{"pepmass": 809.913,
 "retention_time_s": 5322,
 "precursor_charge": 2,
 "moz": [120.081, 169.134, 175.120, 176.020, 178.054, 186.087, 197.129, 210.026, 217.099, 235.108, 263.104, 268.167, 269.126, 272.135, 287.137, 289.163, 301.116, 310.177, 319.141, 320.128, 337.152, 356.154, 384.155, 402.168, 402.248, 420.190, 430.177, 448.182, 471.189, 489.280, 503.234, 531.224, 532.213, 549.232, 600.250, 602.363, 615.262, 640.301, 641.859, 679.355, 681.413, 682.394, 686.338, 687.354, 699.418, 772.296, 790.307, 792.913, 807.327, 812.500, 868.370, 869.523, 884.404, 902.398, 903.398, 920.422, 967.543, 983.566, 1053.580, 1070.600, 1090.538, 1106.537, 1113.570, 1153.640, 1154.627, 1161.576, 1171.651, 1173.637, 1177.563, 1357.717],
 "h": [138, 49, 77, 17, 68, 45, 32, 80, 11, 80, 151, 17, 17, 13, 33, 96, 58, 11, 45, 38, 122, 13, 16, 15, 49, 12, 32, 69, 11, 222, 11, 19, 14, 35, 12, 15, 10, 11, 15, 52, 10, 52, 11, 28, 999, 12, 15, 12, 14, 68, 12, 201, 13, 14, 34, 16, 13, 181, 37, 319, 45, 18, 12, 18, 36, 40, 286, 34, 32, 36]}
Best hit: FDGQTSNGLPISLNR (confident)
Matched intensity: 78% | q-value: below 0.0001 | Measured neutral mass: 1617.811 Da
Fragment matches: y1+ at 175.120, y2+ at 289.163, y3+ at 402.248, y4+ at 489.280, y5+ at 602.363, y6+ at 699.418, y7+ at 812.500, y8+ at 869.523, y9+ at 983.566, y10+ at 1070.600, y11+ at 1171.651, b2+ at 263.104, b3+ at 320.128, b4+ at 448.182, b5+ at 549.232, b8+ at 807.327, b9+ at 920.422, y2-NH3+ at 272.135, y6-H2O+ at 681.413, y6-NH3+ at 682.394, y10-NH3+ at 1053.580, y11-H2O+ at 1153.640, y11-NH3+ at 1154.627, b4-H2O+ at 430.177, b5-H2O+ at 531.224, b8-NH3+ at 790.307, b9-H2O+ at 902.398, a2+ at 235.108, a4+ at 420.190, internal GQ at 186.087, internal GLP at 268.167, internal GQT-H2O at 269.126, internal GQT at 287.137, internal DGQ at 301.116, F immonium at 120.081

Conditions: The proteins had been digested by trypsin. Recorded on Q Exactive.